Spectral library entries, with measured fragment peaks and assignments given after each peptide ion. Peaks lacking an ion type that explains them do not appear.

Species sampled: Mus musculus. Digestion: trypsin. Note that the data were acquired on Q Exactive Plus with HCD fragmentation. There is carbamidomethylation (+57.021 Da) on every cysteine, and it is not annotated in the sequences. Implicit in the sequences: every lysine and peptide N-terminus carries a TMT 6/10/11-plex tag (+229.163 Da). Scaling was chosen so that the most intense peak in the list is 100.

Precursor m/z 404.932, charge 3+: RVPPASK
112.0869, int 5 "immonium R-NH3"
193.6385, int 13 "b1(2+)"
230.1694, int 100 "intact tag"
283.1854, int 5 "b3-NH3(2+)"
291.6987, int 1 "b3(2+)"
316.2007, int 2 "y4(2+)"
340.2246, int 5 "b4(2+)"
364.7277, int 6 "y5(2+)"
375.7464, int 2 "b5(2+)"
376.2753, int 9 "y1"
386.2697, int 5 "b1"
463.3064, int 16 "y2"
468.3119, int 20 "b2-NH3"
534.3427, int 6 "y3"
631.3965, int 12 "y4"
728.4448, int 4 "y5"
Conf.: 99%

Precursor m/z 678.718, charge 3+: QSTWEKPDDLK
101.0710, int 5 "immonium Q"
102.0549, int 3 "immonium E"
159.0910, int 5 "immonium W"
230.1691, int 100 "intact tag"
330.2308, int 5 "a1"
358.2269, int 11 "b1"
376.2737, int 25 "y1"
445.2588, int 4 "b2"
489.3570, int 18 "y2"
546.3062, int 4 "b3"
587.3632, int 7 "y6(2+)"
604.3858, int 9 "y3"
609.8455, int 6 "b6(2+)"
673.0483, int 2 "p-NH3(3+)"
715.8836, int 7 "b8(2+)"
716.3884, int 7 "b8(2+)+i"
773.3940, int 7 "b9(2+)"
816.4628, int 13 "y5"
838.9655, int 3 "y10(2+)"
861.4229, int 5 "b5"
Conf.: 99%

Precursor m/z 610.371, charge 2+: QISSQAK
101.0711, int 3 "immonium Q"
230.1694, int 100 "intact tag"
330.2325, int 20 "a1"
358.2275, int 49 "b1"
376.2744, int 30 "y1"
443.3164, int 7 "a2"
447.3113, int 16 "y2"
471.3115, int 19 "b2"
558.3429, int 13 "b3"
575.3693, int 3 "y3"
601.3652, int 2 "p-H2O(2+)"
601.8620, int 9 "p-NH3(2+)"
645.3754, int 2 "b4"
662.4009, int 15 "y4"
745.4330, int 6 "a5"
749.4336, int 19 "y5"
773.4304, int 6 "b5"
844.4666, int 4 "b6"
862.5194, int 18 "y6"
Conf.: 99%

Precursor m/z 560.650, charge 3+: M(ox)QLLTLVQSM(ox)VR
101.0710, int 9 "immonium Q"
112.0868, int 8 "immonium R-NH3"
157.1079, int 5 "y1-H2O"
158.0918, int 19 "y1-NH3"
175.1183, int 100 "y1"
230.1693, int 85 "intact tag"
257.1588, int 7 "y2-NH3"
274.1861, int 11 "y2"
357.2229, int 6 "y3-CH4SO"
377.2039, int 23 "b1"
421.2217, int 5 "y3"
441.2644, int 26 "b2-CH4SO"
444.2552, int 34 "y4-CH4SO"
477.2673, int 6 "a2"
505.2621, int 88 "b2"
508.2533, int 24 "y4"
554.3482, int 28 "b3-CH4SO"
572.3128, int 61 "y5-CH4SO"
590.3535, int 9 "a3"
618.3457, int 48 "b3"
636.3106, int 39 "y5"
667.4311, int 20 "b4-CH4SO"
671.3812, int 47 "y6-CH4SO"
731.4285, int 24 "b4"
735.3778, int 18 "y6"
768.4794, int 12 "b5-CH4SO"
784.4637, int 16 "y7-CH4SO"
814.4651, int 33 "b5-H2O"
832.4760, int 25 "b5"
848.4589, int 5 "y7"
885.5112, int 24 "y8-CH4SO"
945.5579, int 6 "b6"
949.5104, int 7 "y8"
Conf.: 99%

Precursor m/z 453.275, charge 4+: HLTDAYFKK
110.0716, int 18 "immonium H"
120.0810, int 12 "immonium F"
136.0756, int 49 "immonium Y"
184.1180, int 14 "b1(2+)"
189.0868, int 1 "int TD-CO"
217.0818, int 9 "int TD"
230.1700, int 80 "intact tag"
240.6596, int 4 "b2(2+)"
282.1785, int 16 "b3-H2O(2+)"
288.1199, int 1 "int TDA"
291.1835, int 17 "b3(2+)"
339.2338, int 18 "a1"
339.6917, int 15 "b4-H2O(2+)"
348.6971, int 27 "b4(2+)"
367.2287, int 100 "b1"
367.2677, int 22 "y2(2+)"
375.2097, int 1 "b5-H2O(2+)"
376.2751, int 28 "y1"
384.2156, int 3 "b5(2+)"
440.8042, int 53 "y3(2+)"
480.3124, int 17 "b2"
505.3356, int 4 "int FK"
522.3358, int 36 "y4(2+)"
557.8542, int 33 "y5(2+)"
563.3500, int 3 "b3-H2O"
581.3590, int 3 "b3"
615.3676, int 27 "y6(2+)"
665.8898, int 9 "y7(2+)"
678.3781, int 4 "b4-H2O"
696.3867, int 13 "b4"
739.4268, int 1 "a5"
767.4236, int 5 "b5"
Conf.: 99%

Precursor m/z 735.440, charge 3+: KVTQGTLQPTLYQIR
101.0709, int 12 "immonium Q"
136.0750, int 16 "immonium Y"
158.0916, int 11 "y1-NH3"
171.1121, int 8 "int PT-CO"
175.1181, int 41 "y1"
181.0962, int 14 "int PT-H2O"
187.1431, int 7 "int TL-CO"
199.1066, int 9 "int PT"
215.1380, int 4 "int TL"
230.1690, int 43 "intact tag"
242.1485, int 5 "int LQ"
271.1753, int 7 "y2-NH3"
288.2013, int 5 "y2"
292.1276, int 10 "int YQ"
294.1796, int 9 "int PTL-H2O"
294.2161, int 15 "b1(2+)"
312.1896, int 7 "int PTL"
343.7500, int 14 "b2(2+)"
394.2738, int 26 "b3(2+)"
399.2333, int 4 "y3-NH3"
405.2108, int 7 "int LYQ"
416.2594, int 8 "y3"
445.7557, int 7 "y7(2+)"
458.3022, int 31 "b4(2+)"
486.8130, int 34 "b5(2+)"
500.7795, int 5 "y8-H2O(2+)"
528.3317, int 16 "b6-H2O(2+)"
537.3369, int 81 "b6(2+)"
579.3220, int 15 "y4"
584.8738, int 10 "b7-H2O(2+)"
587.4253, int 13 "b1"
593.8788, int 48 "b7(2+)"
603.3113, int 6 "int PTLYQ"
648.9020, int 5 "b8-H2O(2+)"
649.3951, int 4 "b8-NH3(2+)"
657.9070, int 65 "b8(2+)"
658.4999, int 4 "a2"
686.4886, int 5 "b2"
692.4039, int 10 "y5"
729.4344, int 5 "p-H2O(3+)"
729.7664, int 24 "p-NH3(3+)"
747.9515, int 5 "b10-H2O(2+)"
748.4495, int 7 "b10-NH3(2+)"
756.9552, int 7 "b10(2+)"
787.5460, int 5 "b3"
793.4521, int 16 "y6"
804.9905, int 4 "b11-NH3(2+)"
872.4912, int 4 "y7-H2O"
873.4780, int 6 "y7-NH3"
890.5034, int 100 "y7"
972.6182, int 5 "b5"
1001.5403, int 8 "y8-NH3"
1018.5605, int 15 "y8"
1019.5665, int 16 "y8+i"
1045.6667, int 5 "a6"
1073.6650, int 11 "b6"
1131.6425, int 8 "y9"
1186.7451, int 6 "b7"
1232.6862, int 5 "y10"
1289.7131, int 7 "y11"
1314.8060, int 7 "b8"
1518.8120, int 4 "y13"
Conf.: 99%